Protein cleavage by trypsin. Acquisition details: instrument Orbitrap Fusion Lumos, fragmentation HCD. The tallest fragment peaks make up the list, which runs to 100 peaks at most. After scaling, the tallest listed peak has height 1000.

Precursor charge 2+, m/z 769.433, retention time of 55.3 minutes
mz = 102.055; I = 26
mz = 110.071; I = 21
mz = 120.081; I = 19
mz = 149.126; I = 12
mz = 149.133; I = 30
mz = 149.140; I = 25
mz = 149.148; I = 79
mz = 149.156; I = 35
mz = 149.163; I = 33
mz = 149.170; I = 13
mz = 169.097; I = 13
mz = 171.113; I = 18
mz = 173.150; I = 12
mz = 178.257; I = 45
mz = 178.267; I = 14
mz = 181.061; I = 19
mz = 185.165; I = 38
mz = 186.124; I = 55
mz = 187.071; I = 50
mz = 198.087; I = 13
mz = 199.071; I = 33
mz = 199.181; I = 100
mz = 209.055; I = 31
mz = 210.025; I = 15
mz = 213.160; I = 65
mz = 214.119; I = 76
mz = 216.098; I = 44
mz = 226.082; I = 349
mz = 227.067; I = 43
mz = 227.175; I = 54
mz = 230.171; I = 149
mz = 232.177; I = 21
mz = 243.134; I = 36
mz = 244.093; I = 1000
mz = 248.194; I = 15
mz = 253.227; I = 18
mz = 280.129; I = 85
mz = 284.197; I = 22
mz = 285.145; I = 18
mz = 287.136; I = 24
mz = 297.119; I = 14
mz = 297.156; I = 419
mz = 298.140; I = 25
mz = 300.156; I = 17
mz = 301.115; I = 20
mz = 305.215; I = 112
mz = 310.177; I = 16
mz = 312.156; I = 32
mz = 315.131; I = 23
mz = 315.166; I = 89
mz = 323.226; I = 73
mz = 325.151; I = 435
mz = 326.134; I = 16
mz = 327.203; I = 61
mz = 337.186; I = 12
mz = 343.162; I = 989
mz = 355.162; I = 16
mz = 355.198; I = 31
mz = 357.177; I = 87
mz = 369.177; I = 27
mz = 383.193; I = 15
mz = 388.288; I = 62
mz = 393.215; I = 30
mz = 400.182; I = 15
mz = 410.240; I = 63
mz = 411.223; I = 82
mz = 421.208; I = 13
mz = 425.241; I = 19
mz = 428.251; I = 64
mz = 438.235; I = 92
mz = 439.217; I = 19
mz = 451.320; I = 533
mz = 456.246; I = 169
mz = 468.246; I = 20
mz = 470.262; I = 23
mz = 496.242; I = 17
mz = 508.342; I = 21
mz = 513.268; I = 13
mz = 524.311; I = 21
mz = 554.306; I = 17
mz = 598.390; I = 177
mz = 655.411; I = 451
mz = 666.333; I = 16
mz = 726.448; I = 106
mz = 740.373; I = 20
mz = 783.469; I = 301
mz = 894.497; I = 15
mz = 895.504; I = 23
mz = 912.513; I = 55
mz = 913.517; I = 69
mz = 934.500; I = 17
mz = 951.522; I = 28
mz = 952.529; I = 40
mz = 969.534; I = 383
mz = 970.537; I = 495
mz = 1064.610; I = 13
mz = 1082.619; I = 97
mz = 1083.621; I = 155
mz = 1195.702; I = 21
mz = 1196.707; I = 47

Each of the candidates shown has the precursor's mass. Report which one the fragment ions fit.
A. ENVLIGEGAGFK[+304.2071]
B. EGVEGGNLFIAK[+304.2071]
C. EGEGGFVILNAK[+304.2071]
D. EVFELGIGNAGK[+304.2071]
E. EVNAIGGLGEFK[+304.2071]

Chosen: A (ENVLIGEGAGFK[+304.2071]).

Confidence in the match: 0.99
Annotated peaks:
451.320  y1
598.390  y2
655.411  y3
726.448  y4
783.469  y5
912.513  y6
969.534  y7
1082.619  y8
1195.702  y9
244.093  b2
343.162  b3
456.246  b4
894.497  y6-H2O
951.522  y7-H2O
1064.610  y8-H2O
226.082  b2-H2O
227.067  b2-NH3
325.151  b3-H2O
326.134  b3-NH3
438.235  b4-H2O
439.217  b4-NH3
102.055  a1
216.098  a2
315.166  a3
428.251  a4
171.113  int IG
185.165  int VL-CO
186.124  int NV-CO
187.071  int GE
199.181  int LI-CO
213.160  int VL
214.119  int NV
227.175  int LI
284.197  int LIG
300.156  int IGE
315.131  int GEGA
327.203  int NVL
357.177  int IGEG
120.081  imm F
305.215  whole tag